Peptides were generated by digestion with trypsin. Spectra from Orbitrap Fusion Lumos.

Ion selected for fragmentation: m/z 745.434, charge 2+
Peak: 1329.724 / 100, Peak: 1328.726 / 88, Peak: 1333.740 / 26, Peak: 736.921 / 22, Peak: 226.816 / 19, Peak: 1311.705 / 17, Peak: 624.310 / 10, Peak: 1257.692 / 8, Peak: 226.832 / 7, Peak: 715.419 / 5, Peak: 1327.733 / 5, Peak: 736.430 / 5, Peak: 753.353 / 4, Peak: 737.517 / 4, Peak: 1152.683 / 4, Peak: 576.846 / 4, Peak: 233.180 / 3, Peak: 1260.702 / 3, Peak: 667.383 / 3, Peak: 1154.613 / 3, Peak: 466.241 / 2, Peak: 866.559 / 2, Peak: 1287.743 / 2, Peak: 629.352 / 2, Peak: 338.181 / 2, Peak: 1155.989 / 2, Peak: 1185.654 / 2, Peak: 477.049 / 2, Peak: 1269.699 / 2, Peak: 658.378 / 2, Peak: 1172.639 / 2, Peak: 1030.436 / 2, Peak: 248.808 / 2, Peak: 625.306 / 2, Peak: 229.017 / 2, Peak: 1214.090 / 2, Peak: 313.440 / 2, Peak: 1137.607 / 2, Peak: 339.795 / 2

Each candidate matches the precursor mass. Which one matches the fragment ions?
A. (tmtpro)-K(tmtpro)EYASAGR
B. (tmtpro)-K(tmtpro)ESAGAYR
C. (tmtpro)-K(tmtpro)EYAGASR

Result: B, (tmtpro)-K(tmtpro)ESAGAYR.

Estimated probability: 99%
Assigned peaks:
- 338.181: y2
- 466.241: y4
- 576.846: b6^2
- 624.310: y6
- 658.378: b7^2
- 736.430: precursor-H2O^2
- 736.921: precursor-NH3^2
- 737.517: b1
- 753.353: y7
- 866.559: b2
- 1152.683: b6